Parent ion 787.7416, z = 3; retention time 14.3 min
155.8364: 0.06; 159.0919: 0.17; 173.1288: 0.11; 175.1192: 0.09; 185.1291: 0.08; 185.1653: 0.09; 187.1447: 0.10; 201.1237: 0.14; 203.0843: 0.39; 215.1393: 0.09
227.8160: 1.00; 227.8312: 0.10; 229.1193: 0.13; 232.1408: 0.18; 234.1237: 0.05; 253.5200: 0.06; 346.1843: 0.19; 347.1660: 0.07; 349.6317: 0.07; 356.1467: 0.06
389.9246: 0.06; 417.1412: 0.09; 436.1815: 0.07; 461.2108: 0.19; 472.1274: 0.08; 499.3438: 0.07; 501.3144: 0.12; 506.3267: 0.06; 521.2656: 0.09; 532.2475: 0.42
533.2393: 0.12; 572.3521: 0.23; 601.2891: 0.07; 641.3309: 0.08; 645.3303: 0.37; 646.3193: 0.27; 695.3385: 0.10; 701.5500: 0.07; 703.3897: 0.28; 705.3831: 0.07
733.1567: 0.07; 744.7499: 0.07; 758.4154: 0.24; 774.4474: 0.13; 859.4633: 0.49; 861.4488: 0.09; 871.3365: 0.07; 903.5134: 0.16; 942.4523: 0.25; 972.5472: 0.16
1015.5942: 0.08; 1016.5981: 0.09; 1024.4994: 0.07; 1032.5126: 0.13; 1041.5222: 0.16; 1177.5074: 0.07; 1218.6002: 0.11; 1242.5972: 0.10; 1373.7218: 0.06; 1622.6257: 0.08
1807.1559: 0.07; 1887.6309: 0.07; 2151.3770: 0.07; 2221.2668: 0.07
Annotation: y1+ = 175.1192; y2+ = 232.1408; y3+ = 346.1843; y4+ = 461.2108; y5+ = 532.2475; y6+ = 645.3303; y7+ = 758.4154; y8+ = 859.4633; y9+ = 972.5472; b6+ = 641.3309; b9+ = 942.4523; b10+ = 1041.5222; b12+ = 1242.5972; b10-NH3+ = 1024.4994; a2+ = 185.1653
Peptide call: VLGNEQTEAVSNFLTLLADNGR (near certain, 99%)
Modified residues: none; Formula: C101H165N29O36; Precursor neutral mass: 2360.203 Da

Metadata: Peptides were generated by digestion with trypsin. The mass spectrometer was Orbitrap Exploris 240.